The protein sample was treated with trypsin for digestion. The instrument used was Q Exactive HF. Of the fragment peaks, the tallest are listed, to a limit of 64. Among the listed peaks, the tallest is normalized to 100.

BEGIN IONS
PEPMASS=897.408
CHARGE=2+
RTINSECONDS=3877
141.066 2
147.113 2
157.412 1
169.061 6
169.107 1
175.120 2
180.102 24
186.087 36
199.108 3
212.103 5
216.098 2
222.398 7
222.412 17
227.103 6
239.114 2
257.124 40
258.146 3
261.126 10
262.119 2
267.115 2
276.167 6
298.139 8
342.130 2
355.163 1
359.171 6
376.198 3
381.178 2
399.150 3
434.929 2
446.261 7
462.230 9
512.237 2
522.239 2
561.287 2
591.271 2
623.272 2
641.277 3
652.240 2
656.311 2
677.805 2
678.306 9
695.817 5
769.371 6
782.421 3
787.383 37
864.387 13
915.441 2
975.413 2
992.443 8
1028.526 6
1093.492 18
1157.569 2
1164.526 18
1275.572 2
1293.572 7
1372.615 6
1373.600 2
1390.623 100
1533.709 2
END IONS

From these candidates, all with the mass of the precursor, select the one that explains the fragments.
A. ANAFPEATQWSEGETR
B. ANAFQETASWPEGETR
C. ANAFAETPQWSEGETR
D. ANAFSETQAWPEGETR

Option: A; peptide: ANAFPEATQWSEGETR. The b and y ion matches total 14 for A, 8 for B, 11 for C and 8 for D.

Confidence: almost certain, 99%
Interpreted peaks: 169.06 b2-NH3; 175.12 y1; 186.09 b2; 199.11 internal PE-CO; 227.10 internal PE; 239.11 b3-H2O; 257.12 b3; 276.17 y2; 298.14 internal PEA; 462.23 y4; 591.27 y5; 678.31 y6; 695.82 y12++; 864.39 y7; 975.41 y8-NH3; 992.44 y8; 1093.49 y9; 1164.53 y10; 1293.57 y11; 1372.62 y12-H2O; 1373.60 y12-NH3; 1390.62 y12